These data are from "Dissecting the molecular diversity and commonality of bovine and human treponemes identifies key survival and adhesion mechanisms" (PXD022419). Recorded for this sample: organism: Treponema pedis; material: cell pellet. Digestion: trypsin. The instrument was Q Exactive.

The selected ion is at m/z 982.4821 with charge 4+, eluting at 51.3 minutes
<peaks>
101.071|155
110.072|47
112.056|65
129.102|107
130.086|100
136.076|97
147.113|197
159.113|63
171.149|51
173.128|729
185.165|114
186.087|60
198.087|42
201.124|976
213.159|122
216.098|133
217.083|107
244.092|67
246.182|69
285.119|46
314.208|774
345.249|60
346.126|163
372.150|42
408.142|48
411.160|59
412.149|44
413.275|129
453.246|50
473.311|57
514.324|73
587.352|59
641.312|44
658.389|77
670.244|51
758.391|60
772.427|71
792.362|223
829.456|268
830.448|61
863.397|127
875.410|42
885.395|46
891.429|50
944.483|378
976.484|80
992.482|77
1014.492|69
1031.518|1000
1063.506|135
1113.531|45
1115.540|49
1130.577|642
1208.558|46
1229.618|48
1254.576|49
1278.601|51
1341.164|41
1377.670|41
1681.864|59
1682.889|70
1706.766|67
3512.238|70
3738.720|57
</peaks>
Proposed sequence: TVLVTDEYAGQDGASQSLADSHPLGNAVVSN(+0.98)GNANQVVK (prob. 0.90)
Molecular formula: C165H264N48O63
Calculated monoisotopic mass: 3925.8930 Da
Error: +1.6 ppm
Explained intensity: 81%
Bonds covered: 18 of 38
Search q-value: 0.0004
Order taken from the database: T1-V2, D6-E7, Y8-A9, G10-H22, P23-V28
Matched peaks:
immonium Q: 101.071
immonium H: 110.072
y1-H2O: 129.102
y1-NH3: 130.086
immonium Y: 136.076
y1: 147.113
y3++: 173.128
int VL-CO: 185.165
int GQ: 186.087
int SQ-H2O: 198.087
b2: 201.124
int VL: 213.159
int SQ: 216.098
int TD: 217.083
int QD: 244.092
y2: 246.182
b3: 314.208
y3: 345.249
int TDE: 346.126
int AGQD: 372.150
int DEY: 408.142
int ADSH: 411.160
b4: 413.275
int PLGNA: 453.246
y4: 473.311
b5: 514.324
y5: 587.352
y6: 658.389
b7: 758.391
y7: 772.427
y8: 829.456
y9: 944.483
b9: 992.482
y10-NH3: 1014.492
y10: 1031.518
y11: 1130.577
y17: 1681.864